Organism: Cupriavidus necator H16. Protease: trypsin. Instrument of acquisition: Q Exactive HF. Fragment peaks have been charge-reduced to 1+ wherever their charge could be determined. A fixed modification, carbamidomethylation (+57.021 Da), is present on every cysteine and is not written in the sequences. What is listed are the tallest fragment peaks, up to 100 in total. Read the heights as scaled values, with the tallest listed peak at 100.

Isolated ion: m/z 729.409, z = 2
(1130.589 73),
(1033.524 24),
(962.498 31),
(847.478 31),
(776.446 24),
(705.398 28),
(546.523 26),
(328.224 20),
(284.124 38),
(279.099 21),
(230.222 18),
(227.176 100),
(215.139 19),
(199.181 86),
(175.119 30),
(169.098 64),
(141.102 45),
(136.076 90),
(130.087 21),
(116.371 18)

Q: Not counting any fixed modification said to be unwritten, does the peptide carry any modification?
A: None to report.

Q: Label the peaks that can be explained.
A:
- y_1, 175.12
- y_6, 705.40
- y_7, 776.45
- y_8, 847.48
- y_9, 962.50
- y_10, 1033.52
- y_11, 1130.59
- b_2, 227.18
- b_3, 328.22
- a_2, 199.18
- int PA-CO, 141.10
- int PA, 169.10
- int LT, 215.14
- int PAD, 284.12

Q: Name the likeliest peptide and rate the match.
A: LLTPADAAAFQALR
Estimated probability: 99%
Alternative assignments: none found

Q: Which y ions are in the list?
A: y1, y6, y7, y8, y9, y10 and y11.

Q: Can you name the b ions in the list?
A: b2 and b3.